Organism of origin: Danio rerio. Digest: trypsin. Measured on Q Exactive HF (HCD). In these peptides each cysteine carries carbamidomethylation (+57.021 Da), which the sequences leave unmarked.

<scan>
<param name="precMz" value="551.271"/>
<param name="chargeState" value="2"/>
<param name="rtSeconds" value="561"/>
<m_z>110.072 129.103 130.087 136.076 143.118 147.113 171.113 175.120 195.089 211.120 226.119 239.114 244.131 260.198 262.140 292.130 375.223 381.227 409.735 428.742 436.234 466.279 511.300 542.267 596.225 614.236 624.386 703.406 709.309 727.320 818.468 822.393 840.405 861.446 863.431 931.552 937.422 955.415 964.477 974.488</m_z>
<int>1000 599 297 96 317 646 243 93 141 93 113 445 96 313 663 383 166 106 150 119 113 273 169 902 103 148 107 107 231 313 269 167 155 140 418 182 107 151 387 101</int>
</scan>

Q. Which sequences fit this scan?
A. {"HTCGGTLIDK": "confident, 99%"}

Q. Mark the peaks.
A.
110.072,imm(H)
129.103,y1-18
130.087,y1-17
147.113,y1
211.120,a2
239.114,b2
244.131,y2-18
262.140,y2
375.223,y3
542.267,precursor-18^2
596.225,b6-18
614.236,b6
703.406,y7
709.309,b7-18
727.320,b7
822.393,b8-18
840.405,b8
863.431,y8
937.422,b9-18
964.477,y9